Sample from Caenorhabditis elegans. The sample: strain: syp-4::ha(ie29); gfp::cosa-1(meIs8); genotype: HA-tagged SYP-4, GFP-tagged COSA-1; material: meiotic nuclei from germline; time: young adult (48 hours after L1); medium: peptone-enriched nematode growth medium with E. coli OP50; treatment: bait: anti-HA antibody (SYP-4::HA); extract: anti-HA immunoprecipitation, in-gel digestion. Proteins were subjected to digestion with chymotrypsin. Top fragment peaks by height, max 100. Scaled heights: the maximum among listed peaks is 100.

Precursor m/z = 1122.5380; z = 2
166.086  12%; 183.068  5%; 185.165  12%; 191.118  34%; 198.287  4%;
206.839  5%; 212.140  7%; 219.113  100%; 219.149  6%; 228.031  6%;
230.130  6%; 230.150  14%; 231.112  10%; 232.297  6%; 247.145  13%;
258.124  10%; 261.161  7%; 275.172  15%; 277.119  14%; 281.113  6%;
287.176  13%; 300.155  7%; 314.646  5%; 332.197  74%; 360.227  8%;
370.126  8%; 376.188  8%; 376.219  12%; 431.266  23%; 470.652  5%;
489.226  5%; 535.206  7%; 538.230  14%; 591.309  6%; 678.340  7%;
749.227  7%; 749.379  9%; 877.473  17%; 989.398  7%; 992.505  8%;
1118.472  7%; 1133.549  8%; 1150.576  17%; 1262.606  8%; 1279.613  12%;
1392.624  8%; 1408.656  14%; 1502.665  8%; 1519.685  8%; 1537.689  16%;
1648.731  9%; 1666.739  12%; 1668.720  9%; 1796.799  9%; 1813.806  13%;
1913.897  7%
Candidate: AFIVFEEEESADKASSQTKQ - near certain, 99%
PTMs: none
Monoisotopic mass: 2243.0594 Da
Precursor error: +0.9 ppm
Matched intensity: 70%
Backbone bonds with an ion: 15 of 19
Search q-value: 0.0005
Peptide ends: one end was not made by the enzyme
Interpreted peaks: 191.12: a2 | 212.14: int. TK-H2O | 219.11: b2 | 219.15: int. VF-CO | 230.15: int. TK | 247.15: int. VF | 261.16: int. FI | 275.17: y2 | 277.12: int. FE | 332.20: b3 | 360.23: int. FIV | 376.19: int. VFE | 376.22: y3 | 431.27: b4 | 535.21: int. FEEE | 591.31: y5 | 678.34: y6 | 749.38: y7 | 877.47: y8 | 992.51: y9 | 1133.55: y11-NH3 | 1150.58: y11 | 1279.61: y12 | 1408.66: y13 | 1519.69: y14-H2O | 1537.69: y14 | 1648.73: y15-H2O | 1666.74: y15 | 1813.81: y16